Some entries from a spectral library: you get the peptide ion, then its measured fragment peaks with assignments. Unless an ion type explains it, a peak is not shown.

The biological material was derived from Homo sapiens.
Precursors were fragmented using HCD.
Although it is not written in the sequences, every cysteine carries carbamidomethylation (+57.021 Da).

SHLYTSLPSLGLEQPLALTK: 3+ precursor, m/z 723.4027
<peaks>
110.071:30 Imm-H
129.102:137 y(1)-H2O
130.086:118 y(1)-NH3
136.076:28 Imm-Y
143.118:163 internal LG-CO
147.112:204 y(1)
157.097:91 internal PS-CO
167.081:223 internal PS-H2O
171.112:112 internal LG
183.149:116 internal LP-CO
185.092:132 internal PS
185.128:32 internal LA
197.104:23 a(2)
211.144:105 internal LP
215.139:94 internal LT
225.098:318 b(2)
230.149:137 y(2)-H2O
240.097:144 internal EQ-H2O
243.134:84 internal LE
248.160:511 y(2)
258.108:31 internal EQ
280.165:153 internal SLP-H2O
282.180:220 internal PLA
298.175:47 internal SLP
300.154:42 internal GLE
320.172:33 b(3)-H2O
321.711:35 y(6)++
338.181:408 b(3)
343.233:34 y(3)-H2O
355.198:82 internal PSLG
361.244:269 y(3)
376.736:31 y(7)-H2O++
395.265:45 internal PLAL
432.281:253 y(4)
450.230:29 b(8)++
496.312:78 internal PLALT
501.246:109 b(4)
569.797:28 b(11)-H2O++
584.282:91 b(5)-H2O
597.322:36 internal PSLGLE
602.292:94 b(5)
624.403:45 y(6)-H2O
642.417:999 y(6)
671.313:239 b(6)-H2O
683.894:36 y(13)++
684.401:43 y(13)++ isotope
689.319:143 b(6)
752.468:70 y(7)-H2O
753.449:434 y(7)-NH3
770.474:117 y(7)
774.415:77 a(7)
784.395:499 b(7)-H2O
802.408:540 b(7)
881.517:42 y(8)-H2O
899.519:385 y(8)
968.479:135 b(9)-H2O
986.481:45 b(9)
1012.596:123 y(9)
1069.619:309 y(10)
1156.596:134 b(11)
1269.739:34 y(12)
</peaks>
Certainty: 0.99